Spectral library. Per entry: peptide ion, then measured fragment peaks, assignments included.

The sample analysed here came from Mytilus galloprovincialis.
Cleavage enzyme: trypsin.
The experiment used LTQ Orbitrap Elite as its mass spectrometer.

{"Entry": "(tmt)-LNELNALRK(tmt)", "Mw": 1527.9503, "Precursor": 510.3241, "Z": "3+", "ms2": [[102.055,31,"imm(E)"],[104.053,37],[110.071,172],[112.087,34,"imm(R-NH3)"],[120.081,56],[136.075,108],[158.092,20],[158.130,22],[167.093,70],[173.149,20],[175.119,114],[187.108,31],[188.160,52],[215.103,30],[230.170,615,"whole tag"],[248.181,43],[251.248,900],[257.255,999],[259.263,63],[259.275,903],[296.273,20],[313.259,26],[315.260,41,"a_1"],[339.165,30],[343.255,93,"b_1"],[351.311,40],[357.175,38],[368.230,31],[376.275,195,"y_1"],[388.256,31],[416.248,33],[442.324,31],[443.274,39],[457.297,106,"b_2"],[514.344,45],[515.350,164,"y_2-NH3"],[532.375,20,"y_2"],[541.823,21],[542.341,28],[552.419,28],[558.343,59,"a_3"],[577.343,22,"b_8++"],[584.243,21],[586.339,336,"b_3"],[597.380,20],[618.402,22],[619.401,35],[628.432,75,"y_3-NH3"],[638.296,27],[643.388,32],[656.474,31],[686.426,114],[690.378,21],[699.424,90,"b_4"],[699.469,95,"y_4-NH3"],[714.427,23],[715.453,57],[716.497,31,"y_4"],[718.454,23],[721.903,21],[744.147,23],[780.550,29],[796.481,28],[813.461,96,"b_5"],[813.512,33,"y_5-NH3"],[824.481,31],[829.445,24],[830.539,57,"y_5"],[861.499,34],[862.512,109],[865.518,49],[874.753,23],[884.504,72,"b_6"],[940.467,35],[943.617,33,"y_6"],[997.563,27],[1014.573,49],[1016.578,55],[1031.591,34],[1108.268,26],[1122.053,36],[1143.671,69],[1168.774,27],[1186.709,34,"y_8"],[1202.710,42],[1204.684,27],[1212.698,81],[1214.698,161],[1216.698,93],[1218.717,135],[1220.718,166],[1234.328,29],[1234.619,26],[1247.702,36],[1249.732,29],[1341.281,30],[1382.735,31],[1465.783,28],[1516.398,31],[1541.335,30]]}
Confidence in the match: confident